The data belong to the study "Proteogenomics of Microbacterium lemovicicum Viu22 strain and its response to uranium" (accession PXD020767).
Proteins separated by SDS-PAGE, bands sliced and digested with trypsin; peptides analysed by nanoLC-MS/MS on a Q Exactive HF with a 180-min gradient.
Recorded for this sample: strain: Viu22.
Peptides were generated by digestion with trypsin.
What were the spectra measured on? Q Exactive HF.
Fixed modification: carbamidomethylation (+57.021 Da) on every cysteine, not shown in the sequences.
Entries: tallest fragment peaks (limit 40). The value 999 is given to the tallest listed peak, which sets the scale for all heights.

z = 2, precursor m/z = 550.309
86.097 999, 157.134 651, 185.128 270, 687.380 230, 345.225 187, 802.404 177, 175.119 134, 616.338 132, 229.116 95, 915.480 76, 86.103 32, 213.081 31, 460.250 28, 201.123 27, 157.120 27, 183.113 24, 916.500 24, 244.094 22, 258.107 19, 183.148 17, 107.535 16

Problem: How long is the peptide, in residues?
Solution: The peptide is 11 residues long.

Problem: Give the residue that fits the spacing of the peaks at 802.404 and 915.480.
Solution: Observed 113.076, residue mass 113.084, matched to leucine or isoleucine (L/I).

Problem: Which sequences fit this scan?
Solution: AIIDAGVDVAR
Posterior probability: 90%
Lower-ranked matches: ALIDAGVDVAR, 10%

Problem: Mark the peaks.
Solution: y1 175.119, y3 345.225, y4 460.250, y6 616.338, y7 687.380, y8 802.404, y9 915.480, b2 185.128, a2 157.134, internal ID-CO 201.123, internal ID 229.116, internal DAG 244.094, immonium L/I 86.097

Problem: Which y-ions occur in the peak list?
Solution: y1, y3, y4, y6, y7, y8 and y9.

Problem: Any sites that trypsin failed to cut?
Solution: Zero.

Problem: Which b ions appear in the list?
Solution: b2.

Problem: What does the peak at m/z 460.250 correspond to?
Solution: m/z 460.250 represents y4, namely the last 4 residues (DVAR), charge 1+.